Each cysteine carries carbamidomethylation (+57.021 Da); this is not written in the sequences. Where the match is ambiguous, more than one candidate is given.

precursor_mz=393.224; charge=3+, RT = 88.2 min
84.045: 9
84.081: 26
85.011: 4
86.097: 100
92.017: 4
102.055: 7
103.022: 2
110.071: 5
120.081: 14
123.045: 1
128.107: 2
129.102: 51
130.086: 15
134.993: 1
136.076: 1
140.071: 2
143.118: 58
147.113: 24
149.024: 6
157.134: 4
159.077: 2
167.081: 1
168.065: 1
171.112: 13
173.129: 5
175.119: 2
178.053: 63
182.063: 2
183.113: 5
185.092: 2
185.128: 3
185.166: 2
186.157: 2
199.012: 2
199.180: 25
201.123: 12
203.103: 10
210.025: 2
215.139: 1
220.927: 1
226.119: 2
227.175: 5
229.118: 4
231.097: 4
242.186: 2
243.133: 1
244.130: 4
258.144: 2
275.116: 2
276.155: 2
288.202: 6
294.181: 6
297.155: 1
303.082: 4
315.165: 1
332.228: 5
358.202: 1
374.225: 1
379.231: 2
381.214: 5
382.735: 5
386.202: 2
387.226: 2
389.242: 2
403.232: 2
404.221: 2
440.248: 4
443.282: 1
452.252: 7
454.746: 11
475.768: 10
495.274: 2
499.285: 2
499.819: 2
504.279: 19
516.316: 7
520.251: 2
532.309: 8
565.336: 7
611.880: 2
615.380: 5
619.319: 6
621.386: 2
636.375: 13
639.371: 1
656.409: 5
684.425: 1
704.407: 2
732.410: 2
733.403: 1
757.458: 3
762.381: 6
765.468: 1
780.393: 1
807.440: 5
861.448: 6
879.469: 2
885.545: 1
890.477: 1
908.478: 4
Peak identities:
147.11	y1
276.16	y2
389.24	y3
807.44	y6
404.22	y6²⁺
908.48	y7
454.75	y7²⁺
504.28	y8²⁺
171.11	b2
129.10	y1-H2O
130.09	y1-NH3
258.14	y2-H2O
890.48	y7-H2O
495.27	y8-H2O²⁺
143.12	a2
242.19	a3
520.25	int(TFRD)
84.05	Imm-E-H2O
84.08	Imm-K-NH3
86.10	Imm-L/I
102.06	Imm-E
120.08	Imm-F
Proposed sequence: GLVTFRDIEK 99%
PTMs: none | Molecular formula: C53H88N14O16 | Explained intensity: 51% | Bonds covered: 6 of 9 | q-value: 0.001 | Measured neutral mass: 1176.650 Da | Residues the ladder does not order: G1-L2, F5-D7
Further peaks fit a co-eluting peptide: LLADKAIASFK (3+), giving b2 227.18, y2 294.18, y3 381.21, y4 452.25, y5 565.34, y6 636.38

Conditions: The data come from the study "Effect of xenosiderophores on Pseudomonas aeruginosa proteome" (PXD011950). Material from Pseudomonas aeruginosa PAO1 was analysed. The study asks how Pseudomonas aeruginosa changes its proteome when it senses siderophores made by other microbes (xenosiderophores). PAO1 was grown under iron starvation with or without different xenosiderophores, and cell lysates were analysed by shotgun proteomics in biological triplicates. Recorded for this sample: strain: PAO1; material: cell lysate; medium: iron-starvation medium. The protein sample was treated with trypsin for digestion. Spectra from Q Exactive.